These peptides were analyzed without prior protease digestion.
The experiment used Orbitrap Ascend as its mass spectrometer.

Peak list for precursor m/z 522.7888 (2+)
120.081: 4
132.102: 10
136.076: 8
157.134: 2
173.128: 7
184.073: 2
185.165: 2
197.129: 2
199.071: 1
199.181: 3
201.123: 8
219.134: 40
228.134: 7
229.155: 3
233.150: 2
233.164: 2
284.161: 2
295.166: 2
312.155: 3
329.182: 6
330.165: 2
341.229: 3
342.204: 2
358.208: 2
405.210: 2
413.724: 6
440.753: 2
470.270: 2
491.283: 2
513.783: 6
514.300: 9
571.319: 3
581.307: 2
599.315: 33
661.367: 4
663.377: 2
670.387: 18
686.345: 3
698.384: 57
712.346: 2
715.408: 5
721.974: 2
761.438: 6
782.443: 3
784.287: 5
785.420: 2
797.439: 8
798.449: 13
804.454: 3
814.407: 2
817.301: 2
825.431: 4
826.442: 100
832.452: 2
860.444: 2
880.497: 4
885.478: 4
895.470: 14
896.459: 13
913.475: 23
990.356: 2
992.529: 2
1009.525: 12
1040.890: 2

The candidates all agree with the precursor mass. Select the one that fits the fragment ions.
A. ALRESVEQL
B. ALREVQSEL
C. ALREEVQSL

It's C: ALREEVQSL.

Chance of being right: 0.99
Fragment ions: 132.102 (y1) | 157.134 (a2) | 201.123 (y2-H2O) | 219.134 (y2) | 228.134 (internal-VQ) | 329.182 (y3-H2O) | 330.165 (y3-NH3) | 341.229 (b3) | 405.210 (b7-NH3(2+)) | 413.724 (b7(2+)) | 470.270 (b4) | 513.783 (precursor-H2O(2+)) | 571.319 (a5) | 581.307 (b5-H2O) | 599.315 (b5) | 670.387 (a6) | 698.384 (b6) | 798.449 (a7) | 826.442 (b7) | 860.444 (y7) | 885.478 (a8) | 895.470 (b8-H2O) | 913.475 (b8)